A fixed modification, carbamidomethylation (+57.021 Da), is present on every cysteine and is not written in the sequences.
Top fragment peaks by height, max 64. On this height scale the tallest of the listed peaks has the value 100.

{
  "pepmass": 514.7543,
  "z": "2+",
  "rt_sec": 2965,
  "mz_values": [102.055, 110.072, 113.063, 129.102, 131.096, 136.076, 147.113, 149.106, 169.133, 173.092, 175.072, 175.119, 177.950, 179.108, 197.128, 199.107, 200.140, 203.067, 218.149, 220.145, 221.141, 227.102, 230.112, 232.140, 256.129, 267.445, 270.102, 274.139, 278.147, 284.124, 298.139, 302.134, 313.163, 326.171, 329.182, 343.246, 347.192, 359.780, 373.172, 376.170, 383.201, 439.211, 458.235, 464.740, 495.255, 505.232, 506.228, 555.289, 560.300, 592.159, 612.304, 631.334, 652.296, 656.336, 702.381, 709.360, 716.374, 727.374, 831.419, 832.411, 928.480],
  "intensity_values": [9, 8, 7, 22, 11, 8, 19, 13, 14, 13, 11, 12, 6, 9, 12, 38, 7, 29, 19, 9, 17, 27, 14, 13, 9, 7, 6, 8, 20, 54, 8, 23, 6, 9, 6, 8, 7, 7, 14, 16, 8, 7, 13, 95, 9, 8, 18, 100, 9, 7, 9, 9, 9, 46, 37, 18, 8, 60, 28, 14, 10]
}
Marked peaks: 102.055 -> imm(E), 175.072 -> a2, 175.119 -> y1, 203.067 -> b2, 232.140 -> y2, 274.139 -> a3, 278.147 -> y5(2+), 284.124 -> b3-H2O, 302.134 -> b3, 373.172 -> b4, 458.235 -> y4, 555.289 -> y5, 656.336 -> y6, 709.360 -> y7-H2O, 727.374 -> y7
Peptide call: DSVATPPEGR, near certain
Calculated mass: 1027.4934 Da | Precursor error: +0.6 ppm | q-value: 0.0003 | Protein: L-ascorbate peroxidase (LOC112273052, A0A2K1L9S9) | Observed mass: 1027.494 Da | Residues the ladder does not order: D1-S2, P7-E8

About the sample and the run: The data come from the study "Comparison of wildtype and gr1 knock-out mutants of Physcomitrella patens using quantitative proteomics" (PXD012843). Sample source (organism): Physcomitrium patens. Sample details: material: protonema; treatment: high light; time: 1 h; mixed genotypes: wild type background (plastid roGFP2 sensor line) and gr1 knockout. Protein cleavage by trypsin. MS2 spectra: HCD, acquired on Q Exactive.